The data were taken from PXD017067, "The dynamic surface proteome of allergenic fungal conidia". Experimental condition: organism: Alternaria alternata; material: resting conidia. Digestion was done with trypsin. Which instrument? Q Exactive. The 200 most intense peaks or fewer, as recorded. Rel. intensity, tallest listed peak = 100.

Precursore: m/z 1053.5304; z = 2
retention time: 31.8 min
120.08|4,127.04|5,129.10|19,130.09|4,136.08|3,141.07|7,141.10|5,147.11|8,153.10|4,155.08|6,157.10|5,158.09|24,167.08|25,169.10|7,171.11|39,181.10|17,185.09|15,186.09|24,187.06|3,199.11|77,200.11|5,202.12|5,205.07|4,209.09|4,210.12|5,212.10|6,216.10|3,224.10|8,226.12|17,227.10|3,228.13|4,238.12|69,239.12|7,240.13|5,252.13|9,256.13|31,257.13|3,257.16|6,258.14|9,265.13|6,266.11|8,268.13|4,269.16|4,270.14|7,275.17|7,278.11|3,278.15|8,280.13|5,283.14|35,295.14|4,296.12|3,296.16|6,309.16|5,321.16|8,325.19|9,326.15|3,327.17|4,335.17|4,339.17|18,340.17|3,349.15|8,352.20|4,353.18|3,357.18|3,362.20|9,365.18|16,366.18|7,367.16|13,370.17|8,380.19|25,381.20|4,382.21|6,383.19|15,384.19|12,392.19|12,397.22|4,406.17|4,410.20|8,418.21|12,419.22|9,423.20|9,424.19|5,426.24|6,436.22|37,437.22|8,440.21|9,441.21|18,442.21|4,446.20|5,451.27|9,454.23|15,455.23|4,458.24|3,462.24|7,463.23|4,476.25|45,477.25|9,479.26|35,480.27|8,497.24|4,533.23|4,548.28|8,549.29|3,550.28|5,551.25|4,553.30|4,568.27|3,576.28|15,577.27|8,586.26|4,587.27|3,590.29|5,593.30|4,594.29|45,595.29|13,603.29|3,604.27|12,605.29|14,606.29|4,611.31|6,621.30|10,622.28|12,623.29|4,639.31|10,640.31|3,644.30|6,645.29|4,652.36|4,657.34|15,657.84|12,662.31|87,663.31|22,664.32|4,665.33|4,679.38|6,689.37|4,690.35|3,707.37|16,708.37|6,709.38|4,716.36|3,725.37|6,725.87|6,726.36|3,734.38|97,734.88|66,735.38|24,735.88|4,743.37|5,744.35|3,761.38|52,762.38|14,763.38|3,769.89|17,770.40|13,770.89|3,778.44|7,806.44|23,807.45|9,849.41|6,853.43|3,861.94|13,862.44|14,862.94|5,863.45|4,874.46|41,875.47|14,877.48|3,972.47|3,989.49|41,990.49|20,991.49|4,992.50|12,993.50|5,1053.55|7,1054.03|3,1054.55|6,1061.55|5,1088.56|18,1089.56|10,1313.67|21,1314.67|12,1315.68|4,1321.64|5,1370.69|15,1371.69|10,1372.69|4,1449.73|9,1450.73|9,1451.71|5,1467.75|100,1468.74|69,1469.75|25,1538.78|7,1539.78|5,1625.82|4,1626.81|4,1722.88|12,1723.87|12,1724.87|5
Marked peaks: 129.10 [y1-H2O+] | 130.09 [y1-NH3+] | 141.10 [internal AP-CO] | 147.11 [y1+] | 155.08 [internal PG] | 157.10 [internal VG] | 158.09 [a2+] | 167.08 [internal PS-H2O] | 169.10 [internal AP] | 171.11 [internal PT-CO] | 181.10 [internal PT-H2O] | 185.09 [internal PS] | 186.09 [b2+] | 199.11 [internal PT] | 200.11 [internal PT iso1] | 216.10 [internal SQ] | 226.12 [internal PQ] | 228.13 [internal QV] | 238.12 [internal PSA-H2O] | 239.12 [internal PSA-H2O iso1] | 252.13 [internal PGP] | 256.13 [internal PSA] | 257.16 [y2-H2O+] | 258.14 [y2-NH3+] | 265.13 [b3-H2O+] | 266.11 [b3-NH3+] | 270.14 [internal APT] | 275.17 [y2+] | 278.15 [internal PTP-H2O] | 283.14 [b3+] | 296.16 [internal PTP] | 325.19 [internal PQV] | 353.18 [internal PSAP] | 357.18 [internal TPSA] | 362.20 [y3+] | 366.18 [b4-H2O+] | 367.16 [b4-NH3+] | 380.19 [internal PGPQ] | 381.20 [internal PGPQ iso1] | 382.21 [internal GPQV] | 383.19 [internal PTPS] | 384.19 [b4+] | 410.20 [internal PSAPG] | 419.22 [y4+] | 440.21 [internal PQVD] | 454.23 [internal PTPSA] | 455.23 [internal PTPSA iso1] | 458.24 [y5-H2O+] | 463.23 [b5-H2O+] | 476.25 [y5+] | 477.25 [y5+ iso1] | 479.26 [internal PGPQV] | 480.27 [internal PGPQV iso1] | 551.25 [b6-NH3+] | 553.30 [internal PQVDI] | 568.27 [b6+] | 587.27 [y6-H2O+] | 594.29 [internal PGPQVD] | 595.29 [internal PGPQVD iso1] | 605.29 [y6+] | 606.29 [y6+ iso1] | 611.31 [a7+] | 621.30 [b7-H2O+] | 622.28 [b7-NH3+] | 623.29 [b7-NH3+ iso1] | 639.31 [b7+] | 640.31 [b7+ iso1] | 644.30 [y7-H2O+] | 645.29 [y7-NH3+] | 652.36 [internal PQVDIV] | 657.34 [y13++] | 657.84 [y13++ iso1] | 662.31 [y7+] | 663.31 [y7+ iso1] | 664.32 [y7+ iso2] | 725.37 [y15-H2O++] | 725.87 [y15-NH3++] | 734.38 [y15++] | 734.88 [y15++ iso1] | 735.38 [y15++ iso2] | 735.88 [y15++ iso3] | 743.37 [y8-H2O+] | 744.35 [y8-NH3+] | 761.38 [y8+] | 762.38 [y8+ iso1] | 763.38 [y8+ iso2] | 769.89 [y16++] | 770.40 [y16++ iso1] | 770.89 [y16++ iso2] | 853.43 [y18-NH3++] | 861.94 [y18++] | 862.44 [y18++ iso1] | 862.94 [y18++ iso2] | 874.46 [y9+] | 875.47 [y9+ iso1] | 989.49 [y10+] | 990.49 [y10+ iso1] | 991.49 [y10+ iso2] | 1088.56 [y11+] | 1089.56 [y11+ iso1] | 1313.67 [y13+] | 1314.67 [y13+ iso1] | 1315.68 [y13+ iso2] | 1370.69 [y14+] | 1371.69 [y14+ iso1] | 1372.69 [y14+ iso2] | 1449.73 [y15-H2O+] | 1450.73 [y15-H2O+ iso1] | 1467.75 [y15+] | 1468.74 [y15+ iso1] | 1469.75 [y15+ iso2] | 1538.78 [y16+] | 1539.78 [y16+ iso1] | 1625.82 [y17+] | 1626.81 [y17+ iso1] | 1722.88 [y18+] | 1723.87 [y18+ iso1] | 1724.87 [y18+ iso2]
Shortlist:
  NAPTPSAPGPQVDIVGEGGSQK (0.99)
Modifications: none
Molecular formula: C89H144N26O33
Monoisotopic mass: 2105.0389 Da
Precursor error: +3.5 ppm
Protein: Glucose-6-phosphate 1-epimerase (AA0117_g11925, A0A177DI20)
Peptide ends: one end was not made by the enzyme
Order not fixed by the main ion series: N1-A2, P10-Q11